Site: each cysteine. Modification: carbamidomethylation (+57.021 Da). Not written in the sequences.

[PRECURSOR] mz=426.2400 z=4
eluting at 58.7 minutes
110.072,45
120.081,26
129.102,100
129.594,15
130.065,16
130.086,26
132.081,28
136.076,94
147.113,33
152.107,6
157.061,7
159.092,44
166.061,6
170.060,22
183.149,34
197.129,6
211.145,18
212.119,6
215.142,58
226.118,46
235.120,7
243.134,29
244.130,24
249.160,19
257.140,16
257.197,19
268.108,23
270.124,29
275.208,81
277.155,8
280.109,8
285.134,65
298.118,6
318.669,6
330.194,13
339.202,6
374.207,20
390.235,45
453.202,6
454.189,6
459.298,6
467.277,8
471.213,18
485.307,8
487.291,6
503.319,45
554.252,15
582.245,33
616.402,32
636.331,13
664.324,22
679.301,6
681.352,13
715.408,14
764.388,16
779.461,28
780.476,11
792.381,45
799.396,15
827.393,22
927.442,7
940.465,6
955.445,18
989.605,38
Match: LEWFHPLYLLDKK [firm, 99%]
Elemental formula: C85H124N18O19; Precursor mass error: +1.1 ppm; Cleavages seen: 8 of 12; Order taken from the database: L1-E2, W3-H5, P6-L7
Peak annotations: 110.072 is H immonium | 120.081 is F immonium | 129.102 is y1-H2O | 129.594 is y2-NH3^2 | 130.086 is y1-NH3 | 136.076 is Y immonium | 147.113 is y1 | 159.092 is W immonium | 183.149 is int(PL-CO) | 211.145 is int(PL) | 215.142 is a2 | 235.120 is int(HP) | 243.134 is b2 | 244.130 is int(DK) | 249.160 is int(LY-CO) | 257.140 is int(FH-CO) | 257.197 is y2-H2O | 275.208 is y2 | 277.155 is int(LY) | 285.134 is int(FH) | 374.207 is int(PLY) | 390.235 is y3 | 471.213 is int(WFH) | 485.307 is y4-H2O | 487.291 is int(PLYL) | 503.319 is y4 | 616.402 is y5 | 715.408 is int(PLYLLD) | 779.461 is y6 | 792.381 is b6-H2O | 989.605 is y8

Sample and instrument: Biological source: Homo sapiens. The experiment used HCD for fragmentation.